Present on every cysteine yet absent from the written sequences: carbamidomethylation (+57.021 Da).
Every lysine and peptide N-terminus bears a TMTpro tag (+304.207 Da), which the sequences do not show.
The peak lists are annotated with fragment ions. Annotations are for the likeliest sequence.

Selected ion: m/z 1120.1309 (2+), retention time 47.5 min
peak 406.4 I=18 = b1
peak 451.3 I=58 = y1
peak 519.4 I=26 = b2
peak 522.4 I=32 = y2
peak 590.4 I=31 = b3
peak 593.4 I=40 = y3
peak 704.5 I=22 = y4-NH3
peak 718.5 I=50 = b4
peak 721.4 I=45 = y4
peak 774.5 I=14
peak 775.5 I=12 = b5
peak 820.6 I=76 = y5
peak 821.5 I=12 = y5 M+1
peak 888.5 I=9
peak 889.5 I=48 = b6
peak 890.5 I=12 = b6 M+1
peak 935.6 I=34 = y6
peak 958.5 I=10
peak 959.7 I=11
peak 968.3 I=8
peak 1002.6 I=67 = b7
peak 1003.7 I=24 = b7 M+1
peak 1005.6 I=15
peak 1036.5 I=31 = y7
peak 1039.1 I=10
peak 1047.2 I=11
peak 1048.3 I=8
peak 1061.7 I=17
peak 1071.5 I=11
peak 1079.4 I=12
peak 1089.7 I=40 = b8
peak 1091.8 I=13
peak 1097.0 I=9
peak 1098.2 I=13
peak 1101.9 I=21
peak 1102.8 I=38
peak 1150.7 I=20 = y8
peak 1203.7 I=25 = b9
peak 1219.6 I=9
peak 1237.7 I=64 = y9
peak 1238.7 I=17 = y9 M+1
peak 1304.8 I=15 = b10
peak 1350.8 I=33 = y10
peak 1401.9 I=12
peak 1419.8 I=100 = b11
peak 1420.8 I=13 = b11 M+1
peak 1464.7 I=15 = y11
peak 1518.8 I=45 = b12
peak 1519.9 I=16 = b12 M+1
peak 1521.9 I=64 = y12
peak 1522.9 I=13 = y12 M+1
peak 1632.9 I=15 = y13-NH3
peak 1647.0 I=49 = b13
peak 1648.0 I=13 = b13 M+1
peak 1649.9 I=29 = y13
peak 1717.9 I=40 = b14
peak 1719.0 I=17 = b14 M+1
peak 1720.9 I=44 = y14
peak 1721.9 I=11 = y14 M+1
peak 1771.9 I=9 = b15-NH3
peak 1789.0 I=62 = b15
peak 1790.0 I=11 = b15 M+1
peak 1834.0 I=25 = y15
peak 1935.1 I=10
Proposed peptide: TIAQGNLSNTDVQAAK
Conf.: 99%
Runners-up: none in contention
Mods: only the fixed ones | Molecular formula: C83[13C]14H165N23[15N]4O32 | Calculated mass: 2238.2465 Da | Precursor error: +0.3 ppm | Species: Homo sapiens

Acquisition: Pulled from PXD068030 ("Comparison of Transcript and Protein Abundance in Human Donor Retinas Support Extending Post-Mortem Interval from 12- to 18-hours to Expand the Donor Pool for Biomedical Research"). Sample origin: Homo sapiens. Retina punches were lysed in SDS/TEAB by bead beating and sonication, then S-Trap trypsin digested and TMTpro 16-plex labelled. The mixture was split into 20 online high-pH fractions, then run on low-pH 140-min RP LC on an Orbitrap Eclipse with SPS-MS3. Cleaved with trypsin. Precursors were fragmented using CID; instrument: Orbitrap Eclipse. MS2 resolution: low (0.5 m/z tolerance).